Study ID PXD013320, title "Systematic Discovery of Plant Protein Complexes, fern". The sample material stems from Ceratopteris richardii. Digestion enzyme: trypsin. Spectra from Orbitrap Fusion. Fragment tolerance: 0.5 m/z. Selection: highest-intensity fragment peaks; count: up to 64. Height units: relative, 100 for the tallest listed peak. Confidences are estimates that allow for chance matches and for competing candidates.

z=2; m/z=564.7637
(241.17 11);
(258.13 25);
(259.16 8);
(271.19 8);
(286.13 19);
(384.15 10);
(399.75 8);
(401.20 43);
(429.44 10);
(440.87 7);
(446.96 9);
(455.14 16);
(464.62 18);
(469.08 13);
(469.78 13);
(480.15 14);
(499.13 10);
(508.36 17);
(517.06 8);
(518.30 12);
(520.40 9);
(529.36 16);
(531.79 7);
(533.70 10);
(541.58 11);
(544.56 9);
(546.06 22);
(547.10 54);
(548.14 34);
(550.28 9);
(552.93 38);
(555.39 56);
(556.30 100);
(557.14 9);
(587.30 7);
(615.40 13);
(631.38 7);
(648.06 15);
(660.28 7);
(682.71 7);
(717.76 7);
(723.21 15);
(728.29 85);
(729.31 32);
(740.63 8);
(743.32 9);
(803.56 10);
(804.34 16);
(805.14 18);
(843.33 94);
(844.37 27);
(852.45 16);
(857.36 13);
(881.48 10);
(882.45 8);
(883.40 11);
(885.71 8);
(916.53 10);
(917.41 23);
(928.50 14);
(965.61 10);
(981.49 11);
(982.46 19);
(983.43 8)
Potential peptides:
* WVDPPKEEE (secure)
Mods: none
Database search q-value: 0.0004
Precursor neutral mass: 1127.513 Da
Peak labels: {"a2": 258.13, "b2": 286.13, "b3": 401.20, "b4-H2O": 480.15, "y4-NH3": 517.06, "precursor-H2O++": 555.39, "y5": 631.38, "y6": 728.29, "y6 iso1": 729.31, "y7": 843.33, "y7 iso1": 844.37, "b7": 852.45, "b8": 981.49}